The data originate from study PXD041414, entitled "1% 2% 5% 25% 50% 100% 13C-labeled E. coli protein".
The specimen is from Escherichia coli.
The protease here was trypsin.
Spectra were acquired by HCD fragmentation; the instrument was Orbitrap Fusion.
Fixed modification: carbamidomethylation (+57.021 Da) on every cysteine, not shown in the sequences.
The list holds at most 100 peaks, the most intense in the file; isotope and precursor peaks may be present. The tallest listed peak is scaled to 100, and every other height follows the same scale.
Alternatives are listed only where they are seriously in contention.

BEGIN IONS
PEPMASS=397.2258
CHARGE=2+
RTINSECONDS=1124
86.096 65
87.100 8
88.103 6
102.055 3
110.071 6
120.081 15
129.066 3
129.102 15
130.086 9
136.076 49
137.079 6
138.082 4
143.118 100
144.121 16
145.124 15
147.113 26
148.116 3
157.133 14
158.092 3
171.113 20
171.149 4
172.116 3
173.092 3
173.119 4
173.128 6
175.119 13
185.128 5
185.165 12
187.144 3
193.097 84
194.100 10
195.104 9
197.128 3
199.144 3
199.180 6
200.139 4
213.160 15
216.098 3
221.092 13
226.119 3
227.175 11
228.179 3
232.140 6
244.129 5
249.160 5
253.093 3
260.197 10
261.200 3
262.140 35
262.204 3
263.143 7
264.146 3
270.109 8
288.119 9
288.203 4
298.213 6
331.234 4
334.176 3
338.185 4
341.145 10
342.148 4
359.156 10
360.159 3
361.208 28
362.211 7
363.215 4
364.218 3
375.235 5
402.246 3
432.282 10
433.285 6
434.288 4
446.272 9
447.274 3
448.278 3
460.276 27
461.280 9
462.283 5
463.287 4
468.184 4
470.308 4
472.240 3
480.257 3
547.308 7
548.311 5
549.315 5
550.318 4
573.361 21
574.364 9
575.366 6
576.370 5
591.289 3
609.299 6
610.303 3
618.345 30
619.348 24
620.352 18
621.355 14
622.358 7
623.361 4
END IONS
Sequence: GYIVVDK
Estimated confidence: 98%
Alternatives: none close
Chemical formula: C37H60N8O11; Calculated mass: 792.4382 Da; Intensity explained: 46%; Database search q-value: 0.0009; Protein's organism: Escherichia coli
Fragment matches:
* 193.10 = a2
* 86.10 = imm(L/I)
* 136.08 = imm(Y)
* 262.14 = y2
* 361.21 = y3
* 460.28 = y4
* 147.11 = y1
* 573.36 = y5
* 213.16 = internal IV
* 129.10 = y1-18
* 221.09 = b2
* 185.17 = internal IV-28
* 194.10 = a2+i
* 574.36 = y5+i
* 461.28 = y4+i
* 130.09 = y1-17
* 87.10 = imm(L/I)+i
* 263.14 = y2+i
* 362.21 = y3+i
* 137.08 = imm(Y)+i
* 575.37 = y5+2i
* 462.28 = y4+2i
* 244.13 = y2-18
* 171.15 = internal VV-28
* 334.18 = b3
* 199.14 = internal VV
* 148.12 = y1+i
* 264.15 = y2+2i